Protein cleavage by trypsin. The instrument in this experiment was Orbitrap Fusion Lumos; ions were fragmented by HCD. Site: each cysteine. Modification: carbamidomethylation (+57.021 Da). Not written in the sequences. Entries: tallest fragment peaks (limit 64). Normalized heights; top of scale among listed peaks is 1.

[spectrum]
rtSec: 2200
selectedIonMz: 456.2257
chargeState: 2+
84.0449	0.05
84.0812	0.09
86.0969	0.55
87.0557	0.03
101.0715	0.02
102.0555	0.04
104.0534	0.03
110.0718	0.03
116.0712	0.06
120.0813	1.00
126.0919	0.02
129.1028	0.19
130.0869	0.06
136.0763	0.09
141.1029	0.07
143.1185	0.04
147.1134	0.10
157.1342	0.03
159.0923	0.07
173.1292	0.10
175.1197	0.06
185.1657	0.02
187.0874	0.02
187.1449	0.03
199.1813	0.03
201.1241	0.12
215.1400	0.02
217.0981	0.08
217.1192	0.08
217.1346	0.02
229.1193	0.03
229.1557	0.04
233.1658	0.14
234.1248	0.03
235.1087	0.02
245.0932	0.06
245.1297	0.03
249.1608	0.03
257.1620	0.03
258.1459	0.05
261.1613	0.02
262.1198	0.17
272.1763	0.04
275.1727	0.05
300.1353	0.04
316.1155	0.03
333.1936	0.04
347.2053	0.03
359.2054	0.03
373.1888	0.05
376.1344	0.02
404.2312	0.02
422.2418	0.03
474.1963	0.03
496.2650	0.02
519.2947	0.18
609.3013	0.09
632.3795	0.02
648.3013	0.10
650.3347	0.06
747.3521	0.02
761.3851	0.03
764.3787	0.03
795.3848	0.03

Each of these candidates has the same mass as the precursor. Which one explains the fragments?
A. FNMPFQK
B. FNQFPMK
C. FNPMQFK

Choose A, FNMPFQK. b and y ions that find a matching peak: 7 for A, 4 for B and 5 for C.

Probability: 99%
Peaks accounted for: 84.0449 = imm Q-NH3; 84.0812 = imm K-NH3; 87.0557 = imm N; 101.0715 = imm Q; 104.0534 = imm M; 120.0813 = imm F; 129.1028 = y(1)-H2O; 130.0869 = y(1)-NH3; 147.1134 = y(1); 234.1248 = a(2); 245.0932 = b(2)-NH3; 257.1620 = y(2)-H2O; 258.1459 = y(2)-NH3; 262.1198 = b(2); 275.1727 = y(2); 373.1888 = internal-PFQ; 376.1344 = b(3)-NH3; 404.2312 = y(3)-H2O; 422.2418 = y(3); 519.2947 = y(4); 650.3347 = y(5); 747.3521 = y(6)-NH3; 764.3787 = y(6)